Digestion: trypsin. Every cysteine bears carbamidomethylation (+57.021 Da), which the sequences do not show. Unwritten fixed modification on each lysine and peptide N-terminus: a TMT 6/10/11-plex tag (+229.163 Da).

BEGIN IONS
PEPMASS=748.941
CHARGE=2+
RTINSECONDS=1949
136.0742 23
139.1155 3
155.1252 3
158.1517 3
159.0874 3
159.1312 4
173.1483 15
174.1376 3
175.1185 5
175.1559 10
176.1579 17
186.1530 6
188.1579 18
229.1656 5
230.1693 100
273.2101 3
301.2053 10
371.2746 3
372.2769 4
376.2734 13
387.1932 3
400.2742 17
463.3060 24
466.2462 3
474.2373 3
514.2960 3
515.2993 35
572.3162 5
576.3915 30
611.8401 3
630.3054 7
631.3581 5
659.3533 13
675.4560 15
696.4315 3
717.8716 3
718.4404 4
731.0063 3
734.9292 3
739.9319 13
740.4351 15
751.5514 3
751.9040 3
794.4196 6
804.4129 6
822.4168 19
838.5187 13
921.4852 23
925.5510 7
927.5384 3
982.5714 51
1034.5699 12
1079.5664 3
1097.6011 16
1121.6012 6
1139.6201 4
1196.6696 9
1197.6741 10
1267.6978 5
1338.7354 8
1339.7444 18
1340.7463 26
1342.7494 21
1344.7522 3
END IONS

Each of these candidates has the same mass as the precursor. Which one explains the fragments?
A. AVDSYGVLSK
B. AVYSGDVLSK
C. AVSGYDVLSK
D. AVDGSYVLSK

Selected: D, AVDGSYVLSK.

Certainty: secure
Peak identities: 136.0742 is Y immonium, 230.1693 is intact tag, 273.2101 is a1, 301.2053 is b1, 372.2769 is a2, 376.2734 is y1, 400.2742 is b2, 463.3060 is y2, 515.2993 is b3, 572.3162 is b4, 576.3915 is y3, 631.3581 is a5, 659.3533 is b5, 675.4560 is y4, 739.9319 is precursor-H2O(2+), 740.4351 is precursor-H2O(2+) 13C, 794.4196 is a6, 804.4129 is b6-H2O, 822.4168 is b6, 838.5187 is y5, 921.4852 is b7, 925.5510 is y6, 982.5714 is y7, 1034.5699 is b8, 1097.6011 is y8, 1121.6012 is b9, 1196.6696 is y9, 1197.6741 is y9 13C